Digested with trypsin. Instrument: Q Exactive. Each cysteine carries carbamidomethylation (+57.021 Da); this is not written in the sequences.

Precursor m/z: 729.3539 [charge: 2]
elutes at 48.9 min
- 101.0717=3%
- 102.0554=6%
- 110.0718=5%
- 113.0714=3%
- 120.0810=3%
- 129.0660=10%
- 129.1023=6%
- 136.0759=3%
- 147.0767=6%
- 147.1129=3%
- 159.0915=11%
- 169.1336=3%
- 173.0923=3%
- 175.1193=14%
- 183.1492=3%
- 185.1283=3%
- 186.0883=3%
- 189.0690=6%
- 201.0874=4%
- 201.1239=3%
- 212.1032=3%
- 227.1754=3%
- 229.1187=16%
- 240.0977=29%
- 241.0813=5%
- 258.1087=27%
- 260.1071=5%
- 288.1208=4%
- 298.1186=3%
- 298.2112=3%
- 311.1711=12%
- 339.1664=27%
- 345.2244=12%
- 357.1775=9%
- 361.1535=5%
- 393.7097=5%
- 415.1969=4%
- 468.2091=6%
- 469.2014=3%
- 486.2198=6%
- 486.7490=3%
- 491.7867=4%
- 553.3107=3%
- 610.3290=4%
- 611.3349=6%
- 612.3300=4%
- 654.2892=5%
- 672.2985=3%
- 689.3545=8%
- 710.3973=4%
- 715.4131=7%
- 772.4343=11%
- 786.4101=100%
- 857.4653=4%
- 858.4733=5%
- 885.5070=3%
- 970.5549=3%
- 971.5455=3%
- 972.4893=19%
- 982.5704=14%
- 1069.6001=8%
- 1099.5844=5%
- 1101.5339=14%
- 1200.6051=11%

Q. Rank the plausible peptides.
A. EQVEWPGTADAVR
Confidence: 0.99

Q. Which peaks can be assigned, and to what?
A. 101.0717 is Imm-Q, 102.0554 is a1, 159.0915 is Imm-W, 173.0923 is internal TA, 175.1193 is y1, 201.1239 is internal VE-CO, 229.1187 is internal VE, 240.0977 is b2-H2O, 241.0813 is b2-NH3, 258.1087 is b2, 288.1208 is internal TAD, 339.1664 is b3-H2O, 345.2244 is y3, 357.1775 is b3, 393.7097 is y8++, 415.1969 is internal VEW, 468.2091 is b4-H2O, 486.2198 is b4, 486.7490 is y9++, 654.2892 is b5-H2O, 672.2985 is b5, 689.3545 is y7, 786.4101 is y8, 972.4893 is y9, 1101.5339 is y10, 1200.6051 is y11

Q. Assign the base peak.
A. Ion: y8. m/z: 786.4101. Corresponds to the last 8 residues (PGTADAVR), charge 1+.

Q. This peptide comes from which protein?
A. DinB-like domain-containing protein (MXAN_1647, Q1DBS4), residues 95 to 107.

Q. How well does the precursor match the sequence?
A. Expected m/z 729.3546; deviation -1.0 ppm.

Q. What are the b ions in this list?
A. b2, b3, b4 and b5.